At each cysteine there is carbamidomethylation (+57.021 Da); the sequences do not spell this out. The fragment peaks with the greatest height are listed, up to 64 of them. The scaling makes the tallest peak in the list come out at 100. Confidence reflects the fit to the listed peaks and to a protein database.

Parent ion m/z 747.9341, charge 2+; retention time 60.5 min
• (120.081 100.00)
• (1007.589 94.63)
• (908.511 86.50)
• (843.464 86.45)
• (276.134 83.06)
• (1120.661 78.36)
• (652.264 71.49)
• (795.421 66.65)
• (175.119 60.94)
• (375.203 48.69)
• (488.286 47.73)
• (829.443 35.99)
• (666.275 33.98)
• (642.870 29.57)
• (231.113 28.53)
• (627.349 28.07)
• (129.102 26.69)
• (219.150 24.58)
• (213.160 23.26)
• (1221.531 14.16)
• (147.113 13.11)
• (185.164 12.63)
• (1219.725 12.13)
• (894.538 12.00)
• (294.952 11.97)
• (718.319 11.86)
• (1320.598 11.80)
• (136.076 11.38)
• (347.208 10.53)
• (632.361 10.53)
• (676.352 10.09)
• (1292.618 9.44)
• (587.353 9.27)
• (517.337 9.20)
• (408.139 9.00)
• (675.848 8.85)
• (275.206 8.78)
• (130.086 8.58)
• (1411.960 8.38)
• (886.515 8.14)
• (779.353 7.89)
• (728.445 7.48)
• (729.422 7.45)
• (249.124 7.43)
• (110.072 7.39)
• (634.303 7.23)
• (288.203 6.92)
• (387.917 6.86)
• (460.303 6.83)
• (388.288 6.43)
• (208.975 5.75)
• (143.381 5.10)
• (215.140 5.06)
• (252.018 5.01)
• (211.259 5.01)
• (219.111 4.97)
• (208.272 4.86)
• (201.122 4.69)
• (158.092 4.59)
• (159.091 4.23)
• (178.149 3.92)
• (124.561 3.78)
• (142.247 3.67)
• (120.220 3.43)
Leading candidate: GAFVLVLYDEIKK (confidence 50%); GAFVLVLYDELKK (confidence 50%)
Neutral mass: 1493.854 Da
Fragment assignments under the best match: y1 at 147.113; y2 at 275.206; y3 at 388.288; y4 at 517.337; y5 at 632.361; y6 at 795.421; y7 at 908.511; y8 at 1007.589; y9 at 1120.661; y10 at 1219.725; b3 at 276.134; b4 at 375.203; b5 at 488.286; b6 at 587.353; y1-H2O at 129.102; y1-NH3 at 130.086; a4 at 347.208; internal VL-CO at 185.164; internal VL at 213.160; internal AF at 219.111; internal YDE at 408.139; Imm-F at 120.081; Imm-Y at 136.076

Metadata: The origin of the sample is Homo sapiens. The spectra were recorded with HCD fragmentation.